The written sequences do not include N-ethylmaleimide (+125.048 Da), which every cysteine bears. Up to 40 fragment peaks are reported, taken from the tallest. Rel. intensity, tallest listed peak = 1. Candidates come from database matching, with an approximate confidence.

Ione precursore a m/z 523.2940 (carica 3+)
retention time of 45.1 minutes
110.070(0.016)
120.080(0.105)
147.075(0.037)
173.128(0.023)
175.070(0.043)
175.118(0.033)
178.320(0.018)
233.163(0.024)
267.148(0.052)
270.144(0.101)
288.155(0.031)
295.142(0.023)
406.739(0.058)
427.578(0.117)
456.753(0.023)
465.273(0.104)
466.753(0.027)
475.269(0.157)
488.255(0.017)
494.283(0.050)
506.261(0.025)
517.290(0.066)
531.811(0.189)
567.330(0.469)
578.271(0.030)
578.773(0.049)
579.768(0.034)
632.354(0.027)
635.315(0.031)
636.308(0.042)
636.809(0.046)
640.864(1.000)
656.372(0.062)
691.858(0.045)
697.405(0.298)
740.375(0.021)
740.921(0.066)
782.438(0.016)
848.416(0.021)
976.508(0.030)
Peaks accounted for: y1 +R at 175.118 | y6 at 656.372 | y7++ +R at 406.739 | y8++ +H at 475.269 | y9++ +I at 531.811 | y10++ +A at 567.330 | y11++ +F at 640.864 | y11+++ at 427.578 | y12++ +I at 697.405 | y12+++ at 465.273 | y13++ +S at 740.921 | y13+++ at 494.283 | b2 +SS at 175.070 | b3 +I at 288.155 | b5 +FA at 506.261 | b8++ +IHR at 456.753 | y8-NH3++ at 466.753 | y11-NH3++ at 632.354 | b3-H2O at 270.144 | b5-H2O at 488.255 | a2 at 147.075 | prec-H2O+++ at 517.290 | immonium H at 110.070 | immonium F at 120.080
Suggested sequence: SSIFAIHRPIAAER - 0.99
Mods: none; Calculated monoisotopic mass: 1566.8631 Da; Backbone bonds with an ion: 9 of 13; Residues the ladder does not order: P9-E13

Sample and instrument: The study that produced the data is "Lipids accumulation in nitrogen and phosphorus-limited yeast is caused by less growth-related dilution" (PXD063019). The study's record names Yarrowia lipolytica and Rhodotorula toruloides. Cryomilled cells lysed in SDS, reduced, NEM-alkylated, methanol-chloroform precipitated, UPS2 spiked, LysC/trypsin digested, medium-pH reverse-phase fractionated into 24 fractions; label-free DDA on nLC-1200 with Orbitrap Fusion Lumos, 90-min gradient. The sample: strain: IFO0880; material: cells; method: label-free data-dependent acquisition, Orbitrap Fusion Lumos. Proteins were proteolysed with trypsin. Fragmentation was carried out by HCD.